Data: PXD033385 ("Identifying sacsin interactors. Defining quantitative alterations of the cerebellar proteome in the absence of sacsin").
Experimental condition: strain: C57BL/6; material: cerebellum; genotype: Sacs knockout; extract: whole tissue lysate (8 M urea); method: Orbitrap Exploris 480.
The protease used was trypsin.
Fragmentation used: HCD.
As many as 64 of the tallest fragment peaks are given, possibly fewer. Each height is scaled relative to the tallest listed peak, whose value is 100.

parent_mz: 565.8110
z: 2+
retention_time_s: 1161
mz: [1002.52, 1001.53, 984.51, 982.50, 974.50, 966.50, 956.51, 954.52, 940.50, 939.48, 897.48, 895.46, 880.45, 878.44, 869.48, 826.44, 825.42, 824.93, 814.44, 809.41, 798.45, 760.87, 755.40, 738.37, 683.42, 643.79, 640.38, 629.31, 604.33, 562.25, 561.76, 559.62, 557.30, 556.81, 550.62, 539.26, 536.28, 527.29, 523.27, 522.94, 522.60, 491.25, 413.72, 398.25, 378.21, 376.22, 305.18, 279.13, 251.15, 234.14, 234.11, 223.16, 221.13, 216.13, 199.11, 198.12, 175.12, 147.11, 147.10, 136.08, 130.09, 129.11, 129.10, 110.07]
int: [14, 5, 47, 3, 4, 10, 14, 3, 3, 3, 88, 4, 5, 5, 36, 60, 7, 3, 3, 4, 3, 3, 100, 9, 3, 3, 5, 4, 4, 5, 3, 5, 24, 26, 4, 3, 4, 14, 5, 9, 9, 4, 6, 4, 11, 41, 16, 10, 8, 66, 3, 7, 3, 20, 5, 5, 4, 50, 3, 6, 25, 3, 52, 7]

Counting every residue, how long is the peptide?
It contains 10 residues.

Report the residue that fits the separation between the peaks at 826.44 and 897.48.
A residue mass of 71.04, that of alanine (A), matches the observed gap of 71.04.

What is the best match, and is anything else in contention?
RLQELDAASK
Confidence in the match: 99%

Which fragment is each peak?
129.10	y1-H2O
129.11	a1
130.09	y1-NH3
147.11	y1
216.13	y2-H2O
234.14	y2
305.18	y3
376.22	y4
378.21	b6++
398.25	b3
413.72	b7++
491.25	y5
527.29	b4
556.81	prec-H2O++
557.30	prec-NH3++
604.33	y6
640.38	b5
738.37	b6-NH3
755.40	b6
798.45	a7
809.41	b7-NH3
826.44	b7
869.48	a8
880.45	b8-NH3
897.48	b8
956.51	y9-H2O
966.50	b9-H2O
974.50	y9
984.51	b9